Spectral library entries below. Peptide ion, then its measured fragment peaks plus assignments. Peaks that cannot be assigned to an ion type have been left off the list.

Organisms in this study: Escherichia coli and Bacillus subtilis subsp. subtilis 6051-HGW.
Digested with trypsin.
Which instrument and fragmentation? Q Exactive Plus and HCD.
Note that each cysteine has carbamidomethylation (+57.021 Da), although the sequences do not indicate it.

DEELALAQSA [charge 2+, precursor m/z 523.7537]
86.097 / 100 Imm-L/I
177.087 / 57 y2
101.071 / 50 Imm-Q
245.077 / 49 b2
217.082 / 46 a2
84.045 / 37 Imm-E-H2O
374.119 / 35 b3
558.240 / 33 b5
287.136 / 24 y3-H2O
358.173 / 21 y4-H2O
487.200 / 19 b4
671.323 / 10 b6
90.055 / 9 y1
159.076 / 9 y2-H2O
314.171 / 8 int(ELA)
288.118 / 7 y3-NH3
540.233 / 7 b5-H2O
102.055 / 7 Imm-E
88.040 / 5 a1
Estimated confidence: almost certain

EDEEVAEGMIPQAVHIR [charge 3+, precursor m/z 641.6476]
820.478 / 100 y7
410.743 / 29 y7^2
259.093 / 14 int(EE)
241.081 / 14 int(EE-H2O)
356.109 / 13 b3-H2O
595.367 / 13 y5
227.066 / 11 b2-H2O
485.151 / 10 b4-H2O
102.055 / 9 a1
201.123 / 9 int(EV-CO)
258.108 / 9 int(AEG)
175.119 / 8 y1
374.118 / 8 b3
229.118 / 8 int(EV)
933.568 / 8 y8
318.112 / 7 int(EGM)
425.261 / 7 y3
245.077 / 7 b2
723.422 / 7 y6
226.119 / 6 int(PQ)
389.149 / 5 int(AEGM)
503.161 / 4 b4
584.220 / 4 b5-H2O
201.087 / 3 int(AE)
803.443 / 3 y7-NH3
189.069 / 2 int(GM)
467.284 / 2 y8^2
1121.615 / 2 y10
524.328 / 2 y4
104.053 / 2 Imm-M
340.150 / 2 int(EEV-H2O)
288.204 / 2 y2
561.312 / 2 y10^2
171.113 / 2 int(VA)
110.071 / 2 Imm-H
661.355 / 1 y12^2
187.071 / 1 int(EG)
297.156 / 1 int(PQA)
161.073 / 1 int(GM-CO)
217.082 / 1 a2
353.703 / 1 y6-NH3^2
358.161 / 1 int(EEV)
Estimated confidence: almost certain

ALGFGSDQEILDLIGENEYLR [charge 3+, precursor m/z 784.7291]
880.414 / 100 y7
993.497 / 27 y8
1246.594 / 24 b12
905.397 / 17 b9
823.392 / 15 y6
1018.483 / 15 b10
694.352 / 12 y5
229.118 / 9 int(LD)
1221.610 / 9 y10
175.119 / 9 y1
451.266 / 7 y3
342.202 / 6 int(ILD)
863.391 / 6 y7-NH3
1359.676 / 5 b13
1106.578 / 5 y9
288.203 / 5 y2
887.390 / 5 b9-H2O
242.150 / 4 b3
1000.466 / 4 b10-H2O
1334.691 / 4 y11
580.308 / 4 y4
185.128 / 4 b2
497.253 / 4 y8^2
361.223 / 4 a4
1131.565 / 3 b11
862.404 / 3 y7-H2O
199.180 / 3 int(IL-CO)
201.123 / 3 int(LD-CO)
776.356 / 3 b8
1228.581 / 3 b12-H2O
244.092 / 2 int(DQ)
888.375 / 2 b9-NH3
806.370 / 2 y6-NH3
1341.666 / 2 b13-H2O
389.216 / 2 b4
648.299 / 2 b7
976.479 / 2 y8-NH3
677.324 / 1 y5-NH3
227.174 / 1 int(IL)
407.156 / 1 int(NEY)
187.071 / 1 int(GE)
758.344 / 1 b8-H2O
805.384 / 1 y6-H2O
533.270 / 1 b6
430.156 / 1 int(GENE)
434.240 / 1 y3-NH3
471.243 / 1 int(EILD)
486.220 / 1 int(DQEI)
759.332 / 1 b8-NH3
1229.568 / 1 b12-NH3
515.261 / 1 b6-H2O
562.297 / 1 y4-H2O
Estimated confidence: almost certain